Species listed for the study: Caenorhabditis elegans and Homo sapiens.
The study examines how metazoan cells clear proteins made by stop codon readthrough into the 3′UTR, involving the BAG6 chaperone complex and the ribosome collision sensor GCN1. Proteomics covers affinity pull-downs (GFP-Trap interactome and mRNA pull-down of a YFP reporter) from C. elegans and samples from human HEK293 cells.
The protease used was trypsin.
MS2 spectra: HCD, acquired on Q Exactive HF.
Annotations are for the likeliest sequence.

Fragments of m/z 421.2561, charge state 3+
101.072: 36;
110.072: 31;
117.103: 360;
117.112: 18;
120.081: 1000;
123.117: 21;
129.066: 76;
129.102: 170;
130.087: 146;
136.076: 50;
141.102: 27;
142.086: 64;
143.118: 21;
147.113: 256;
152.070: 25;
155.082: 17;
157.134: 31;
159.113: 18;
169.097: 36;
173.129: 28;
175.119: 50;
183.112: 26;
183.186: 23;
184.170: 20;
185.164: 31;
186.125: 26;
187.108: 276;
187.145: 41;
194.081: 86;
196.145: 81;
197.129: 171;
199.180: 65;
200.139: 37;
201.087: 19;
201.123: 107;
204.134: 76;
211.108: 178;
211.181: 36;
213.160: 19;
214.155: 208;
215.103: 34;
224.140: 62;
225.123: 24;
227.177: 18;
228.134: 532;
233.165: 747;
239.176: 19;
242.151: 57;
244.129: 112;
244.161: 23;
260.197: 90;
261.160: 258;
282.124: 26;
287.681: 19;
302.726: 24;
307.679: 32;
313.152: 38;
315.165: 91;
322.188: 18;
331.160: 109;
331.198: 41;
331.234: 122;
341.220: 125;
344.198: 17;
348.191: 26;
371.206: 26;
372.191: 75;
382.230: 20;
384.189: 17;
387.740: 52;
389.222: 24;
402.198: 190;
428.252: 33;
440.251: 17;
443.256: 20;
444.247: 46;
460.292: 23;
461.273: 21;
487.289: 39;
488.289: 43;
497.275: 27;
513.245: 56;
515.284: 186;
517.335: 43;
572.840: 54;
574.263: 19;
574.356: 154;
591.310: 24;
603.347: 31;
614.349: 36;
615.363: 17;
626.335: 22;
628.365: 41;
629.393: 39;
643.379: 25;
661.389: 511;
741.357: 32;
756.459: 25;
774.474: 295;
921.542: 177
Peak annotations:
147.113 y1 +K
260.197 y2 +L
331.234 y3 +A
517.335 y4 +K[+58.0055]
574.356 y5 +G
287.681 y5^2+
661.389 y6 +S
331.198 y6^2+
774.474 y7 +L
387.740 y7^2+
921.542 y8 +F
461.273 y8^2+
228.134 b2 +VQ
341.220 b3 +I
488.289 b4 +F
129.102 y1-18
130.087 y1-17
643.379 y6-18
756.459 y7-18
572.840 y10-18^2+
211.108 b2-17
200.139 a2
460.292 a4
173.129 int(LS-28)
183.112 int(LS-18)
201.123 int(LS)
214.155 int(QI-28)
233.165 int(IF-28)
242.151 int(QI)
244.129 int(GK[+58.0055])
261.160 int(IF)
313.152 int(SGK[+58.0055]-18)
315.165 int(GK[+58.0055]A)
331.160 int(SGK[+58.0055])
348.191 int(FLS)
389.222 int(QIF)
402.198 int(SGK[+58.0055]A)
428.252 int(GK[+58.0055]AL)
444.247 int(LSGK[+58.0055])
101.072 imm(Q)
120.081 imm(F)
Sequence: VQIFLSGK[+58.0055]ALK, 75%